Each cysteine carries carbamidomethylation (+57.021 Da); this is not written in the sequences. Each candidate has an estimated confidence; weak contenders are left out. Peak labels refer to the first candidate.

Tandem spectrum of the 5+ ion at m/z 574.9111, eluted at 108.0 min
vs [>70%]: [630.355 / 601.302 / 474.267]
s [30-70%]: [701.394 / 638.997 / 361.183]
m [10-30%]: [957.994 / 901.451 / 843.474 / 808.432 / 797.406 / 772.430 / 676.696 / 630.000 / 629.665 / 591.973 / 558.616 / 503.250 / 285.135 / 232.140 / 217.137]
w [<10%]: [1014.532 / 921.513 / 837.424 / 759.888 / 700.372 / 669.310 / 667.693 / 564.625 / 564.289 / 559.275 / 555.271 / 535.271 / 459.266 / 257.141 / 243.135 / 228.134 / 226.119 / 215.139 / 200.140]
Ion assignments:
215.139,internal LE-CO
228.134,internal AGV
232.140,y2
243.135,internal LE
257.141,a2
285.135,b2
361.183,y3
474.267,y4
555.271,b5
558.616,b16³⁺
601.302,b17³⁺
630.355,y6
638.997,b18³⁺
669.310,b6
676.696,b19³⁺
700.372,b20³⁺
701.394,y7
772.430,y8
797.406,b7
837.424,b16²⁺
843.474,y9
901.451,b17²⁺
957.994,b18²⁺
1014.532,b19²⁺
Top hit: HFAQANKPIAAVCHGAQLLAAAGVLEGR (very strong)
Elemental formula: C126H204N40O35S
Calculated monoisotopic mass: 2869.5133 Da
Explained intensity: 79%
Cleavages seen: 14 of 27
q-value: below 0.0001
Taxon: Cupriavidus metallidurans
Precursor neutral mass: 2869.519 Da
Order not shown by the fragments: H1-F2, A3-A5, P8-A16, G23-V24, G27-R28

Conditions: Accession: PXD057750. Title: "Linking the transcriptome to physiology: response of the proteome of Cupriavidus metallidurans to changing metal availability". The analysed material came from Cupriavidus metallidurans CH34. Ultrasonication, ultracentrifugation into soluble and membrane fractions, SP3 digestion with trypsin/Lys-C, C18 cleanup; 180 min nanoLC gradient, Orbitrap Exploris 480 with FAIMS, label-free. Sample conditions: medium: Tris-buffered mineral salt medium with sodium gluconate. Cleaved with trypsin. Instrument: Orbitrap Exploris 480, HCD.